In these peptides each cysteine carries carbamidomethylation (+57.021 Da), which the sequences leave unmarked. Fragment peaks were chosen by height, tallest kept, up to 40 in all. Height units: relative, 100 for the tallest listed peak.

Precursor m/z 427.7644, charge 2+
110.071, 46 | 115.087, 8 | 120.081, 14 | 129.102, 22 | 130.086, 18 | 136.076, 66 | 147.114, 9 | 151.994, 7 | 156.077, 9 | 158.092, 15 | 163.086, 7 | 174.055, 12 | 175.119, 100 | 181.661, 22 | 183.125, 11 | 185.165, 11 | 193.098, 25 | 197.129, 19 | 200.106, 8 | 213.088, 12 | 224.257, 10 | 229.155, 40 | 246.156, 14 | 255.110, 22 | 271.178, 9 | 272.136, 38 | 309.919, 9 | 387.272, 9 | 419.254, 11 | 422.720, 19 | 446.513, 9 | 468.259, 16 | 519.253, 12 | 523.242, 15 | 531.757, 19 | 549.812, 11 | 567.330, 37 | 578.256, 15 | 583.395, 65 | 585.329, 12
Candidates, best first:
1. RDPVVIR 0.90
Calculated monoisotopic mass: 853.5134 Da | Mass error: +1.0 ppm | Share of listed intensity explained: 39% | Bonds covered: 4 of 6 | Neutral mass: 853.514 Da | Order taken from the database: R1-D2, P3-V4
Matched peaks:
* 158.092 = y1-17
* 175.119 = y1
* 255.110 = b2-17
* 271.178 = y2-17
* 272.136 = b2
* 387.272 = y3
* 419.254 = parent-17^2
* 468.259 = b4
* 567.330 = b5
* 583.395 = y5

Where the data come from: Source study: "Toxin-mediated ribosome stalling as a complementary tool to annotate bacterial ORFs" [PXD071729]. Species of origin: Mycobacterium tuberculosis H37Rv. Protein cleavage by trypsin. Data acquired on Orbitrap Eclipse.